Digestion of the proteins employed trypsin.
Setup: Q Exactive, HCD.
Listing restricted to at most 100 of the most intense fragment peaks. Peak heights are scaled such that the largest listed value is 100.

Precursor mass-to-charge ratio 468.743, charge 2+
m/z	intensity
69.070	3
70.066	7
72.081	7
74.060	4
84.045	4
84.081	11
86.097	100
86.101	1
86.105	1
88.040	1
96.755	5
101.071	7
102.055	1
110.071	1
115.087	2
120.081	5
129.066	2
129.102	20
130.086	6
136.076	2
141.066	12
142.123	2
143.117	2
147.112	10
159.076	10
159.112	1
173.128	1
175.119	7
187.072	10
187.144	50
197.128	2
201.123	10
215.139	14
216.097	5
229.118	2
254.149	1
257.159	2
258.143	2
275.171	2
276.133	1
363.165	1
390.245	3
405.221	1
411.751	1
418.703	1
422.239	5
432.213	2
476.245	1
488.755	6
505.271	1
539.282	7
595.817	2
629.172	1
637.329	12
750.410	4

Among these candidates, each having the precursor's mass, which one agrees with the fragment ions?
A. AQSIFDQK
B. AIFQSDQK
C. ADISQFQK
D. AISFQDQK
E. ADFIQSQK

ADISQFQK (C). The counts of b and y ions that match are 2 for A, 2 for B, 6 for C, 2 for D and 4 for E.

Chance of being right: 95%
Matched peaks:
| m/z | ion |
|---|---|
| 84.045 | imm(Q-NH3) |
| 84.081 | imm(K-NH3) |
| 86.097 | imm(L/I) |
| 88.040 | imm(D) |
| 101.071 | imm(Q) |
| 120.081 | imm(F) |
| 129.102 | y1-H2O |
| 130.086 | y1-NH3 |
| 147.112 | y1 |
| 159.076 | a2 |
| 173.128 | internal-IS-CO |
| 187.072 | b2 |
| 201.123 | internal-IS |
| 216.097 | internal-SQ |
| 229.118 | internal-DI |
| 257.159 | y2-H2O |
| 258.143 | y2-NH3 |
| 275.171 | y2 |
| 276.133 | internal-QF |
| 363.165 | internal-SQF |
| 422.239 | y3 |
| 637.329 | y5 |
| 750.410 | y6 |